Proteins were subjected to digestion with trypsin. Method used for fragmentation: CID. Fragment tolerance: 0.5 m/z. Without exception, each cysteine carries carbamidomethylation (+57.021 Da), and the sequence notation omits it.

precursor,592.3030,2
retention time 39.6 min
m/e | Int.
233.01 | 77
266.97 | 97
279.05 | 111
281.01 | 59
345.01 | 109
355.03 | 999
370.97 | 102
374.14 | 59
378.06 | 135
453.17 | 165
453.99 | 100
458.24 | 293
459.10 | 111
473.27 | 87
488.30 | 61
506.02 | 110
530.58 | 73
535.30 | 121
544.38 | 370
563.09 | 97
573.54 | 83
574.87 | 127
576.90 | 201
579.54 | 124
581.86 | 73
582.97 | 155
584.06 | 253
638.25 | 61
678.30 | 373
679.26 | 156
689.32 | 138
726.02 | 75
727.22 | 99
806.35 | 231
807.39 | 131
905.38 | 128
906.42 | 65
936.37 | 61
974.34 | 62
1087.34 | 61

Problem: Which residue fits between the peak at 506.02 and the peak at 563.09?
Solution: The interval measures 57.07 and matches glycine (G), residue mass 57.02.

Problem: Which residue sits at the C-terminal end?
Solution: Lysine (K)

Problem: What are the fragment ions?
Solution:
- y4, 458.24
- y6, 678.30
- y7, 806.35
- y8, 905.38
- y8++, 453.17
- b2, 279.05
- b3, 378.06
- b4, 506.02
- b5, 563.09
- b4-H2O, 488.30
- y4 isotope, 459.10
- y6 isotope, 679.26
- y7 isotope, 807.39

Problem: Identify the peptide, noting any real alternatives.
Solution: YDVQGYPTIK
Confidence: 99%